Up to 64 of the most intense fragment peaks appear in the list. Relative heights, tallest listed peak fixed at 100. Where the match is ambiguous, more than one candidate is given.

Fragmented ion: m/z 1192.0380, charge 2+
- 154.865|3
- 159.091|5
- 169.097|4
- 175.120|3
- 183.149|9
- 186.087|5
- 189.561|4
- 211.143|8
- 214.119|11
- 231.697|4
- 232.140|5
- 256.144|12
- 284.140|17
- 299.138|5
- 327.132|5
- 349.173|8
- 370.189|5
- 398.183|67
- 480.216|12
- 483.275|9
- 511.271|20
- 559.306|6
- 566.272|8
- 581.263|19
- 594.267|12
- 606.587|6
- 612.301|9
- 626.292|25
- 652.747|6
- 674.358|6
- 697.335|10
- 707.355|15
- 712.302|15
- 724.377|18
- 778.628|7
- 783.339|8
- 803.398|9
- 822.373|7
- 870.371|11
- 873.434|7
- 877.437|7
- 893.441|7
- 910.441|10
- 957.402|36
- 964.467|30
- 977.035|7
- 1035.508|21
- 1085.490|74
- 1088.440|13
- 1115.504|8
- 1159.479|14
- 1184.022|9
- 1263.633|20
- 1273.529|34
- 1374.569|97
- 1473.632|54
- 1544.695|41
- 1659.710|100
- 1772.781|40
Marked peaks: [(159.091, "imm W"), (186.087, "internal NA"), (214.119, "b(2)"), (256.144, "internal PW-CO"), (284.140, "internal PW"), (349.173, "y(3)"), (398.183, "internal NPW"), (480.216, "y(4)"), (511.271, "internal PWNI"), (581.263, "y(5)"), (594.267, "b(5)-NH3"), (626.292, "internal PWNID"), (697.335, "internal PWNIDA"), (707.355, "b(6)-NH3"), (712.302, "y(6)"), (724.377, "b(6)"), (783.339, "y(7)"), (822.373, "b(7)-NH3"), (870.371, "y(8)"), (910.441, "b(8)"), (957.402, "y(9)"), (1085.490, "y(20)(2+)"), (1088.440, "y(10)"), (1159.479, "y(11)"), (1273.529, "y(12)"), (1374.569, "y(13)"), (1473.632, "y(14)"), (1544.695, "y(15)"), (1659.710, "y(16)"), (1772.781, "y(17)")]
Best match: VNPWNIDAVTNAMSSAMTMSDK (prob. 99%)
Modified residues: none
Elemental formula: C99H159N27O35S3
Monoisotopic mass: 2382.0654 Da
Precursor mass error: -1.7 ppm
Share of listed intensity explained: 78%
Cleavages seen: 16 of 21
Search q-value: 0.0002
Residues the ladder does not order: V1-N2, P3-N5, S20-K22

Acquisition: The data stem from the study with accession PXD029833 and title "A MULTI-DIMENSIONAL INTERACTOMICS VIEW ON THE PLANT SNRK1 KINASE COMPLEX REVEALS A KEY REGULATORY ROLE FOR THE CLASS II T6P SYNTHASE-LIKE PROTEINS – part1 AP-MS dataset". Species: Arabidopsis thaliana. The study maps the protein interaction landscape of the plant SnRK1 kinase complex in Arabidopsis. This part holds affinity purification–mass spectrometry runs of GSrhino-tagged SnRK1 subunits and interactors, expressed in cell cultures or seedlings, with some experiments using DSP cross-linking or digitonin. For digestion, trypsin was used.